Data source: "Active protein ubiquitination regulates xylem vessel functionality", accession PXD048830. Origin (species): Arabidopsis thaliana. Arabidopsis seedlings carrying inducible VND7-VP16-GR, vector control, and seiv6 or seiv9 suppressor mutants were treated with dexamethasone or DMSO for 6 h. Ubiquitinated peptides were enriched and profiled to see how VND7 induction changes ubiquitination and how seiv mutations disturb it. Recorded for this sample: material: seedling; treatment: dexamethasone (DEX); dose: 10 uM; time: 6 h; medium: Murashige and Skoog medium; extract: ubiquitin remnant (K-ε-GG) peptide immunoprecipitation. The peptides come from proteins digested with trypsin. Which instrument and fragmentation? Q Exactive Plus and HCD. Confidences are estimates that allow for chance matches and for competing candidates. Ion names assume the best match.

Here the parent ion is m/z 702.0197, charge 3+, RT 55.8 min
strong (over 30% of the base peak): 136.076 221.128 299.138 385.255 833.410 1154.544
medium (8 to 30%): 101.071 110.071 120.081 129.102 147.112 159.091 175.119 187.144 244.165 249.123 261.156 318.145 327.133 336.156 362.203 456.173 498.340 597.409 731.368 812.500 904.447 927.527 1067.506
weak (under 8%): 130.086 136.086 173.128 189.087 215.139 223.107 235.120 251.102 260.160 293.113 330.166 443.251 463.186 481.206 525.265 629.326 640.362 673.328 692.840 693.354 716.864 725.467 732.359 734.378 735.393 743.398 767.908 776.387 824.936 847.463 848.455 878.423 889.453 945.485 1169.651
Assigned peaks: y1 175.119; y3 385.255; y4 498.340; y5 597.409; y6 725.467; y7 812.500; y8 927.527; y9 1169.651; y12 2+ 743.398; y13 2+ 824.936; y14 2+ 889.453; b2 327.133; b3 456.173; y10-H2O 2+ 640.362; a2 299.138; internal ST 189.087; internal YS-CO 223.107; internal YS 251.102; internal YE 293.113; immonium Q 101.071; immonium Y 136.076
Best hit: YYEYSTQK[GG]DSQVIPIR
How sure: confident, 99%
Lower-ranked matches: n/a
Formula: C94H142N24O31; Calculated monoisotopic mass: 2103.0273 Da; Error: +4.7 ppm; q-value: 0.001; Neutral mass: 2103.037 Da; Order not shown by the fragments: S5-Q7, P14-I15